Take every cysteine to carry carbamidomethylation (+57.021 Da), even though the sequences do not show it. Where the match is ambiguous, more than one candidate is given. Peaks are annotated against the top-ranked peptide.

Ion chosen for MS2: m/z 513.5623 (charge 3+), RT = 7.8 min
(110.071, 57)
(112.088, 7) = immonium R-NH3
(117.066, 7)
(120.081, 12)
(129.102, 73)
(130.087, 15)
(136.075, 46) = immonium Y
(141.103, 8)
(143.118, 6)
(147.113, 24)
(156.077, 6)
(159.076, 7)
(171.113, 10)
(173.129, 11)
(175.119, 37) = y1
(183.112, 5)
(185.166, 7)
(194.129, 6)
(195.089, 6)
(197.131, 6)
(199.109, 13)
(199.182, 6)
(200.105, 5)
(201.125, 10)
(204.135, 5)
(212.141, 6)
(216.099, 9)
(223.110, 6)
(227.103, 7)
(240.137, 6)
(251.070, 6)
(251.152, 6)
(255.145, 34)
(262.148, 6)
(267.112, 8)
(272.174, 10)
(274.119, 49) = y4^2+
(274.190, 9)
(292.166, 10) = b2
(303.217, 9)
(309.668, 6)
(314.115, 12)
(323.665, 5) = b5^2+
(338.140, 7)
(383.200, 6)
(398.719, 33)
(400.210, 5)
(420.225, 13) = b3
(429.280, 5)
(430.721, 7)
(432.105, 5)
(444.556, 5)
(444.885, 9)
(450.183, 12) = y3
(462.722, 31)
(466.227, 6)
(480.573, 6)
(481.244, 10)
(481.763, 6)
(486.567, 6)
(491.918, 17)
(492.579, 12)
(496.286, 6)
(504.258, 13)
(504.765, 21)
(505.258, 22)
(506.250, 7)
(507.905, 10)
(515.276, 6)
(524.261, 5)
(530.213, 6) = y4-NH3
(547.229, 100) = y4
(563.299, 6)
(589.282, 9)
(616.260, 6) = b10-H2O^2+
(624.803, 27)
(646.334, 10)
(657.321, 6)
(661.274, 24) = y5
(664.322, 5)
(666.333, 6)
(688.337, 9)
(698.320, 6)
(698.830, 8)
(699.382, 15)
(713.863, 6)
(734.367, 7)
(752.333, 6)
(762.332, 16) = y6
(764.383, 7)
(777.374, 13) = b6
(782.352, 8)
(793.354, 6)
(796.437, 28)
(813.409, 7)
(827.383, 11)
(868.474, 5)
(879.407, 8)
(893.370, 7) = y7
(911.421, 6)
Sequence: YKQPEMTNPCDR
Reliability: 0.99
Alternatives: nothing close
PTMs: only the fixed ones
Molecular formula: C63H99N19O22S2
Calculated mass: 1537.6653 Da
Mass error: -0.2 ppm
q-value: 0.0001
Stretches of unproven order: Y1-K2, P4-E5, C10-D11

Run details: Organism of origin: Scophthalmus maximus. Conditions of this sample: material: liver lipid droplets; time: 48 hours post-injection; treatment: PBS injection (control). The peptides come from proteins digested with trypsin. Which instrument and fragmentation? Q Exactive HF and HCD.